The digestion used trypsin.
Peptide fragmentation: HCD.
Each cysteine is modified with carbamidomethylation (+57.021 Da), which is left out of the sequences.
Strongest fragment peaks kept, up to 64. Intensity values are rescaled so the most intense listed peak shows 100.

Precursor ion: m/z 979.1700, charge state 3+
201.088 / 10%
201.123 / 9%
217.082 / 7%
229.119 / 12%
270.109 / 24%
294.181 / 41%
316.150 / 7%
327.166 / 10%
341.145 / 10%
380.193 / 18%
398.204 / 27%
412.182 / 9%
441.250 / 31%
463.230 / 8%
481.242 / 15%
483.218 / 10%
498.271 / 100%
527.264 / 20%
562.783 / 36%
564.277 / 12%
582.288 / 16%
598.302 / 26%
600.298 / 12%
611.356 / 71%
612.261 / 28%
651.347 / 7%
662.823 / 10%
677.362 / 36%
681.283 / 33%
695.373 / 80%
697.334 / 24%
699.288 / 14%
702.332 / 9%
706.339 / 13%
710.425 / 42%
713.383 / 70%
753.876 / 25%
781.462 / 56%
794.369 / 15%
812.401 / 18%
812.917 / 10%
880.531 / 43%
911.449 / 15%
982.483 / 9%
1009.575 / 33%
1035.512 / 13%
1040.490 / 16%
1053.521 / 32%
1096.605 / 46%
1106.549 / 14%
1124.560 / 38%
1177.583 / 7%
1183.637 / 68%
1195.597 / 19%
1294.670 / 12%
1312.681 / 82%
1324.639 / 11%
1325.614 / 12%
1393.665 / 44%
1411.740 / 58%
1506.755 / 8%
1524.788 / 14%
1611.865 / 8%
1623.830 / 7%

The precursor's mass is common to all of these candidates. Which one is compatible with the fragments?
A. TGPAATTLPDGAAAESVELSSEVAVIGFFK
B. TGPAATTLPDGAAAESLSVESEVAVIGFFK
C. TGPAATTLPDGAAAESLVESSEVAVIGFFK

Selected: C, TGPAATTLPDGAAAESLVESSEVAVIGFFK. Matched fragment ions of the b and y series: 20 for A, 20 for B and 23 for C.

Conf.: confident
Peak identities: 201.088 internal AE, 201.123 internal SL, 217.082 internal ES, 229.119 internal VE, 270.109 internal PDG, 294.181 y2, 316.150 internal VES, 327.166 b4, 341.145 internal PDGA, 380.193 b5-H2O, 398.204 b5, 412.182 internal PDGAA, 441.250 y3, 481.242 b6-H2O, 483.218 internal PDGAAA, 498.271 y4, 582.288 b7-H2O, 600.298 b7, 611.356 y5, 695.373 b8-H2O, 710.425 y6, 713.383 b8, 781.462 y7, 880.531 y8, 982.483 b11, 1009.575 y9, 1035.512 b12-H2O, 1053.521 b12, 1096.605 y10, 1106.549 b13-H2O, 1124.560 b13, 1177.583 b14-H2O, 1183.637 y11, 1195.597 b14, 1294.670 y12-H2O, 1312.681 y12, 1324.639 b15, 1393.665 b16-H2O, 1411.740 y13, 1506.755 b17-H2O, 1611.865 y15, 1623.830 b18